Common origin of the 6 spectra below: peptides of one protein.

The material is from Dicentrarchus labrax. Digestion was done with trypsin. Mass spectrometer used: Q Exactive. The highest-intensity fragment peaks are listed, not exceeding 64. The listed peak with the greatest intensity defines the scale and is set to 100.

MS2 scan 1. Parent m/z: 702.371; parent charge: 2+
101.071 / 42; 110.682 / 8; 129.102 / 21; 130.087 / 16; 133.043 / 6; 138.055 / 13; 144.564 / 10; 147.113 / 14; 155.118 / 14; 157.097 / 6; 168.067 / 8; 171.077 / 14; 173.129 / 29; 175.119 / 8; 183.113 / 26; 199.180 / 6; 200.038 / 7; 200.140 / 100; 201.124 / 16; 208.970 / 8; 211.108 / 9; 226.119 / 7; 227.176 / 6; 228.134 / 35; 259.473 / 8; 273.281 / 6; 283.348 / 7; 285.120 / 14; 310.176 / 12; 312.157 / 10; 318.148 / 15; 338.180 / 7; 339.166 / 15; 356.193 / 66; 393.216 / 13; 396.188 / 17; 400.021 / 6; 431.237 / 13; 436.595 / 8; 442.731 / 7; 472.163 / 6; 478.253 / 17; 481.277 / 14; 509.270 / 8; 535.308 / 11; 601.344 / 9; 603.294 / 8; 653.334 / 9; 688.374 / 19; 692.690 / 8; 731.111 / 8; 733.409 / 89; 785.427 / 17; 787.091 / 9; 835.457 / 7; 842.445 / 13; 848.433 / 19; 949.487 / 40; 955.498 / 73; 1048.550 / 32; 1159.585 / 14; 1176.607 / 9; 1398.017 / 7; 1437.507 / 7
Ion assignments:
* 200.140 = a2
* 733.409 = y7
* 356.193 = b3
* 101.071 = immonium Q
* 949.487 = y9
* 228.134 = b2
* 1048.550 = y10
* 173.129 = int(VT-CO)
* 183.113 = int(VT-H2O)
* 129.102 = y1-H2O
* 848.433 = y8
* 130.087 = y1-NH3
* 201.124 = int(VT)
* 339.166 = b3-NH3
* 147.113 = y1
* 1159.585 = y11-NH3
* 535.308 = y5
* 1176.607 = y11
* 211.108 = b2-NH3
* 338.180 = b3-H2O
Sequence: NLQVTDPTTSSLK
Chance of being right: 99%

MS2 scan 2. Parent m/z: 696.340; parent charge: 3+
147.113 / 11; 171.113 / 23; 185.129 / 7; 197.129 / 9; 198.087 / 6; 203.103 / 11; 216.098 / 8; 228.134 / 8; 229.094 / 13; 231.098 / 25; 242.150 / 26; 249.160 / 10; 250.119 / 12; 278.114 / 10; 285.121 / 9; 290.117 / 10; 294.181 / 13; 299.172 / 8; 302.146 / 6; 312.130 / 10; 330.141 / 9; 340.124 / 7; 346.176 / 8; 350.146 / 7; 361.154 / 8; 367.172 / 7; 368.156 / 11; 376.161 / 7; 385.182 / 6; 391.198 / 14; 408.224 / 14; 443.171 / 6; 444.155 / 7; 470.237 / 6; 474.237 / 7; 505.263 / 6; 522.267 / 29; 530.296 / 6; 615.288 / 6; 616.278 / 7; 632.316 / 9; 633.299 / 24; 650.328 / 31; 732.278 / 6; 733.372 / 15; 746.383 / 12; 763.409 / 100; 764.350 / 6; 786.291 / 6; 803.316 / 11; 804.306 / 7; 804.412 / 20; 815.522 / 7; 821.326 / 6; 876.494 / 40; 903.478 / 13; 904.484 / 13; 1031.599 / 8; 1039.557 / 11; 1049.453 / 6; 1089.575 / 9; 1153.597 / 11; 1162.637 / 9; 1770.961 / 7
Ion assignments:
* 763.409 = y6
* 876.494 = y7
* 650.328 = y5
* 522.267 = y4
* 633.299 = y5-NH3
* 391.198 = y3-NH3
* 408.224 = y3
* 229.094 = b3
* 294.181 = y2
* 746.383 = y6-NH3
* 250.119 = int(NY-CO)
* 1039.557 = y8
* 147.113 = y1
* 1153.597 = y9
* 803.316 = b9-H2O
* 290.117 = int(MTG)
* 278.114 = int(NY)
* 312.130 = b4-H2O
* 330.141 = b4
* 216.098 = int(NT)
* 228.134 = int(LN)
* 361.154 = int(TGMA)
* 299.172 = int(ALN)
* 804.306 = b9-NH3
* 444.155 = b5-NH3
* 185.129 = int(AL)
* 376.161 = int(NNF)
* 732.278 = b8-H2O
* 302.146 = a4
* 470.237 = int(LQNN)
* 821.326 = b9
* 443.171 = b5-H2O
* 198.087 = int(NT-H2O)
Sequence: GGNTMTGMALNYILQNNFK
Chance of being right: 99%
Another precursor seems to contribute: GIAVALAQTGLSVVAVETQEK/3 at m/z 695.39, with b2 171.113, b3 242.150, y4 505.263, y6 733.372, y7 804.412, y8 903.478, y10 1089.575

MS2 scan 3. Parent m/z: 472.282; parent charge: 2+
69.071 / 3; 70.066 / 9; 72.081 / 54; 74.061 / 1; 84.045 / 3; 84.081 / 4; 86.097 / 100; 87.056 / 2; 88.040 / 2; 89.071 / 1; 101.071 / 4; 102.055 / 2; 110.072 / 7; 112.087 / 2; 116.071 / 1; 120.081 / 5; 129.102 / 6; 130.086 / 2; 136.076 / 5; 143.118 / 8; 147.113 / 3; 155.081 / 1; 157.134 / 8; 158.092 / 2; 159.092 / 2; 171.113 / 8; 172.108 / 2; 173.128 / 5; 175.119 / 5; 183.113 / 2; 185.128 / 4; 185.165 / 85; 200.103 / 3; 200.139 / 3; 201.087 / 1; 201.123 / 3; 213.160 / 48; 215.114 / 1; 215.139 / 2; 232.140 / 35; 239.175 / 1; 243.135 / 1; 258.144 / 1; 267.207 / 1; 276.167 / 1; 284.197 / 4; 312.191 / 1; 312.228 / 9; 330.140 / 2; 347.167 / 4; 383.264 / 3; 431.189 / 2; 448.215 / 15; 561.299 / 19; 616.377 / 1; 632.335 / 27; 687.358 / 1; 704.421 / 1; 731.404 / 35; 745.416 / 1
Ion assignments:
* 86.097 = immonium L/I
* 185.165 = a2
* 72.081 = immonium V
* 213.160 = b2
* 232.140 = y2
* 731.404 = y7
* 632.335 = y6
* 561.299 = y5
* 448.215 = y4
* 312.228 = b3
* 143.118 = int(VA-CO)
* 157.134 = int(AI-CO)
* 171.113 = int(VA)
* 175.119 = y1
* 185.128 = int(AI)
* 347.167 = y3
* 284.197 = int(IVA)
* 383.264 = b4
* 112.087 = immonium R-NH3
* 158.092 = y1-NH3
* 431.189 = y4-NH3
* 330.140 = y3-NH3
* 215.139 = int(IT)
* 88.040 = immonium D
* 215.114 = y2-NH3
* 74.061 = immonium T
Sequence: VIVAITDGR
Chance of being right: 99%

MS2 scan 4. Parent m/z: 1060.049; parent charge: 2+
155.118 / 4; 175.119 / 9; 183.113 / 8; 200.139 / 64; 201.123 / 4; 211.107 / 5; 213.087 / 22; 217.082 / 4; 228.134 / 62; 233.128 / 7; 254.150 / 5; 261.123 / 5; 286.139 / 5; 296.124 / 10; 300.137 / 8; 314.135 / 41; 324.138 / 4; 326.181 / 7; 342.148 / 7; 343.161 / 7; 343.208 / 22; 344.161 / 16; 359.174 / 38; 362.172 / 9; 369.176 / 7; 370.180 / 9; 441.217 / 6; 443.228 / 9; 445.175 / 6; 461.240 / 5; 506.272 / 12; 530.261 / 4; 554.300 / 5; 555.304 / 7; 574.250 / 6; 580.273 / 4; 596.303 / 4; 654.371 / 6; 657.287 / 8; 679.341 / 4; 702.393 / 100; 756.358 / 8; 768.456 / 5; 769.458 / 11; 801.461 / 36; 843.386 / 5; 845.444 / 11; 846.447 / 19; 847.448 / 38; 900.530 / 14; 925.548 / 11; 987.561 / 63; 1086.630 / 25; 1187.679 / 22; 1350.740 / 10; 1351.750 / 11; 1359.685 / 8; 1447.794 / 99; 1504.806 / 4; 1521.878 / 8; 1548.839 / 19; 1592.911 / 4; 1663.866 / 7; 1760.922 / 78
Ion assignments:
* 702.393 = y6
* 1447.794 = y13
* 1760.922 = y16
* 200.139 = a2
* 987.561 = y9
* 228.134 = b2
* 314.135 = int(PDT)
* 359.174 = b3
* 801.461 = y7
* 1086.630 = y10
* 1187.679 = y11
* 343.208 = y3
* 213.087 = int(PD)
* 1548.839 = y14
* 344.161 = int(TPY-H2O)
* 900.530 = y8
* 506.272 = y4
* 1351.750 = y12+i
* 1350.740 = y12
* 296.124 = int(PDT-H2O)
* 175.119 = y1
* 362.172 = int(TPY)
* 183.113 = int(TV-H2O)
* 233.128 = int(PY-CO)
* 1663.866 = y15
* 342.148 = b3-NH3
* 326.181 = y3-NH3
* 445.175 = int(MPDT)
* 574.250 = int(PDTPY)
* 211.107 = b2-NH3
* 261.123 = int(PY)
* 461.240 = int(PYTV)
* 201.123 = int(TV)
* 217.082 = int(DT)
Sequence: NLMPDTPYTVSVVPVYPAR
Chance of being right: 99%

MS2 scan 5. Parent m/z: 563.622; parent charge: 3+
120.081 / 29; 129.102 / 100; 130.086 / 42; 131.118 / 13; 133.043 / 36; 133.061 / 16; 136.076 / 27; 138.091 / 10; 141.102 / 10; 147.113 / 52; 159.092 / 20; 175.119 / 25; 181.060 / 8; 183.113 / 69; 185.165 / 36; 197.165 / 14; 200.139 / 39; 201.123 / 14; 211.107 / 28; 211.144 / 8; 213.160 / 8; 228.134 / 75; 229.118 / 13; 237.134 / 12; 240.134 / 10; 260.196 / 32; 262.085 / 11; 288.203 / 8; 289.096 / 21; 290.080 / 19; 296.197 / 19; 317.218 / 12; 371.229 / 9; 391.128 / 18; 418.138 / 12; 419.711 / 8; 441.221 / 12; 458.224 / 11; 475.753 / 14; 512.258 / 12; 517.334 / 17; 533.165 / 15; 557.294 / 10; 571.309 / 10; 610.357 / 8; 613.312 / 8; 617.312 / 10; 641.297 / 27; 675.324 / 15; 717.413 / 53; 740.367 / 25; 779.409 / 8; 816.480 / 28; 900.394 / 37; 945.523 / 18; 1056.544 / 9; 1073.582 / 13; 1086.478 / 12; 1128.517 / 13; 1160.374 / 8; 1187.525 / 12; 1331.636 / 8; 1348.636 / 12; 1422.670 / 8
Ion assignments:
* 129.102 = y1-H2O
* 228.134 = b2
* 717.413 = y6
* 147.113 = y1
* 130.086 = y1-NH3
* 200.139 = a2
* 133.043 = immonium C(cam)
* 260.196 = y2
* 211.107 = b2-NH3
* 816.480 = y7
* 945.523 = y8
* 517.334 = y4
* 533.165 = int(DC(cam)QE)
* 1073.582 = y9
* 1348.636 = y11
* 418.138 = int(C(cam)QE)
* 458.224 = int(AEKE)
* 617.312 = y10(2+)
* 371.229 = y3-H2O
Sequence: LNIDC(cam)QEVAEKEIK
Chance of being right: 99%

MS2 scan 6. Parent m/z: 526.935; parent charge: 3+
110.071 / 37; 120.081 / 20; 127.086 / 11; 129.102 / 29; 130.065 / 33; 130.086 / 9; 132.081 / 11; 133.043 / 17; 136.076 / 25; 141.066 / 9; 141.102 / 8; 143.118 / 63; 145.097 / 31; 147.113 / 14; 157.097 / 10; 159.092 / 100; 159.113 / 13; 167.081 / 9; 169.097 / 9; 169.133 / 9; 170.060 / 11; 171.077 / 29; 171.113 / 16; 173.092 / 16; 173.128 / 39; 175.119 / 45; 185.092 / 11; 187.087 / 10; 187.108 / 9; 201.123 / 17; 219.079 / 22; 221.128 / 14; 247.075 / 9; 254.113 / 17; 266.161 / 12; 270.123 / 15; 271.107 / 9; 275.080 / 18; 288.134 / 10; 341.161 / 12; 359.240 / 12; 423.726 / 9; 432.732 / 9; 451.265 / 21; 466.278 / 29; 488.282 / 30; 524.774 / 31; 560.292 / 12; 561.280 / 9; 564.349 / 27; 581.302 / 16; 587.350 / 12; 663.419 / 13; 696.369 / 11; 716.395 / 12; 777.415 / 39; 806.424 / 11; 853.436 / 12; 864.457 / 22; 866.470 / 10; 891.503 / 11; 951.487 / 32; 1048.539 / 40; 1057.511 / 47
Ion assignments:
* 159.092 = immonium W
* 175.119 = y1
* 1048.539 = y9
* 951.487 = y8
* 524.774 = y9(2+)
* 145.097 = a2
* 466.278 = y3
* 136.076 = immonium Y
* 864.457 = y7
* 173.092 = b2
* 581.302 = y4
* 341.161 = b3-H2O
* 560.292 = y10(2+)
* 432.732 = y7(2+)
* 423.726 = y7-H2O(2+)
Sequence: ATWTAPSSPVDKYR
Chance of being right: 99%
Another precursor seems to contribute: AVDMSYDHKPEDEVELAR/4 at m/z 526.75, with b2 171.113, y3 359.240, y4 488.282, y5 587.350, y6 716.395, y9 1057.511

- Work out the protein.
  Collagen alpha-1(XII) chain (COL12A1, A0A8C4ID54).